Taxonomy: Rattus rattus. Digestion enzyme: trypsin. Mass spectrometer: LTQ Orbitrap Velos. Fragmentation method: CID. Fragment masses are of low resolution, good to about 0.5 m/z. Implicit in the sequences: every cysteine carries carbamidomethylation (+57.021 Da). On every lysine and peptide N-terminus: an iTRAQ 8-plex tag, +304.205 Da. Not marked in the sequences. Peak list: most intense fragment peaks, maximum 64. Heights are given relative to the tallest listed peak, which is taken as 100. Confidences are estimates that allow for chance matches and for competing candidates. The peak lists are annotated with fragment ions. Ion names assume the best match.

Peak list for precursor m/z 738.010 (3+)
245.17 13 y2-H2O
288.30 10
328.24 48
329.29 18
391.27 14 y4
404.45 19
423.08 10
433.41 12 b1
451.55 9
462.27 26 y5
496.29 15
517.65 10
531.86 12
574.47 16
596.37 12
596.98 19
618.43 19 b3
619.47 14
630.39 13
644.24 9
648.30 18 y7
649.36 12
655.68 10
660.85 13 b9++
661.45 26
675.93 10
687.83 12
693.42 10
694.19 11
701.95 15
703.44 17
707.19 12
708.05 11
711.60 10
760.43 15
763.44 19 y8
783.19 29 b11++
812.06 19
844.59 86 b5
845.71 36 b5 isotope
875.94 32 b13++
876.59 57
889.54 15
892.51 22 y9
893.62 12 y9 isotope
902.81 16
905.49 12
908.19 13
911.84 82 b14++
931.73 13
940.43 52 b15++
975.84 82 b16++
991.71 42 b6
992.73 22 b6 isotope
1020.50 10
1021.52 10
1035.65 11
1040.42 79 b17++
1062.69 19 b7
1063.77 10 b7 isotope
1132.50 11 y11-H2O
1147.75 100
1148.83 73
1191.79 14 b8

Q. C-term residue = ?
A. Aspartate (D)

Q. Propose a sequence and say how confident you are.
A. {"QNALLFAEEEDGEAGAED": 0.99}

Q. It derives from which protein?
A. Neurosecretory protein VGF (Vgf, P20156, Rattus norvegicus), residues 403 to 420.